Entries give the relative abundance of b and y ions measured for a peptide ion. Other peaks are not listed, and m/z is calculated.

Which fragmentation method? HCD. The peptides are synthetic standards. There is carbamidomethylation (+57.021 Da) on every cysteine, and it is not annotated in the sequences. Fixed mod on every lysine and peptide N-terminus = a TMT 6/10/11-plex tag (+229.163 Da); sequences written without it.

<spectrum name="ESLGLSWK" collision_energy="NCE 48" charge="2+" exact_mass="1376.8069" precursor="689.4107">
<Mz>359.2128 376.2757 446.2448 559.3289 562.3550 616.3503 649.3871 729.4344 762.4711 816.4664 819.4926 932.5767 1019.6087</Mz>
<relInt>1000 640 980 320 250 760 240 170 30 100 80 20 20</relInt>
<ann>"b(1)" "y(1)" "b(2)" "b(3)" "y(2)" "b(4)" "y(3)" "b(5)" "y(4)" "b(6)" "y(5)" "y(6)" "y(7)"</ann>
</spectrum>

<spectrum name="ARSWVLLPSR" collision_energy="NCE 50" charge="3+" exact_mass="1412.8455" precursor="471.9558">
<Mz>175.1190 180.1055 229.1579 262.1510 272.6739 301.2073 359.2037 365.7135 415.2477 457.3084 471.7898 472.2878 528.3318 544.3405 585.3719 684.4403 730.4198 829.4882 870.5196 942.5723 957.5516</Mz>
<relInt>1000 20 280 90 210 210 500 230 140 50 60 220 180 50 200 90 120 120 40 20 30</relInt>
<ann>"y(1)" "y(3)²⁺" "b(2)²⁺" "y(2)" "b(3)²⁺" "b(1)" "y(3)" "b(4)²⁺" "b(5)²⁺" "b(2)" "b(6)²⁺" "y(4)" "b(7)²⁺" "b(3)" "y(5)" "y(6)" "b(4)" "b(5)" "y(7)" "b(6)" "y(8)"</ann>
</spectrum>

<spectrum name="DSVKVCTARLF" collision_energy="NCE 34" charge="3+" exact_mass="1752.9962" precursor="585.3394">
<Mz>166.0863 279.1703 345.1971 432.2292 444.7814 494.3156 506.3085 531.2976 574.3309 607.3562 612.3602 624.8547 660.3733 661.8944 705.4105 767.3868 866.4553</Mz>
<relInt>493 260 1000 178 548 562 164 192 480 137 192 534 562 206 987 178 151</relInt>
<ann>"y(1)" "y(2)" "b(1)" "b(2)" "b(4)²⁺" "b(5)²⁺" "y(4)" "b(3)" "b(6)²⁺" "y(5)" "y(8)²⁺" "b(7)²⁺" "b(8)²⁺" "y(9)²⁺" "y(10)²⁺" "y(6)" "y(7)"</ann>
</spectrum>

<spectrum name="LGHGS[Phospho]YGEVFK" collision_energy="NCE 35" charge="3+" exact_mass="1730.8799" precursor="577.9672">
<Mz>262.1757 269.1710 297.6817 343.2543 376.2757 381.1809 400.2757 491.2233 523.3442 537.3347 555.7446 594.3561 605.2787 622.4125 751.4551 808.4766 971.5400 1110.4818</Mz>
<relInt>40 170 100 60 640 80 90 110 1000 170 140 60 10 380 100 160 30 10</relInt>
<ann>"y(2)²⁺" "b(3)²⁺" "b(4)²⁺" "b(1)" "y(1)" "b(5)²⁺" "b(2)" "b(7)²⁺" "y(2)" "b(3)" "b(8)²⁺" "b(4)" "b(9)²⁺" "y(3)" "y(4)" "y(5)" "y(6)" "b(8)"</ann>
</spectrum>

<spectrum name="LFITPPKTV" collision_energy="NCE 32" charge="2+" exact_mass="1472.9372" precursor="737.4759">
<Mz>343.2543 385.7523 490.3227 576.3918 603.4067 628.4125 673.4446 678.9364 704.4544 770.4974 871.5450 984.6291 1131.6975</Mz>
<relInt>470 40 390 40 420 150 110 160 560 1000 400 140 240</relInt>
<ann>"b(1)" "y(5)²⁺" "b(2)" "y(3)" "b(3)" "b(7)²⁺" "y(4)" "b(8)²⁺" "b(4)" "y(5)" "y(6)" "y(7)" "y(8)"</ann>
</spectrum>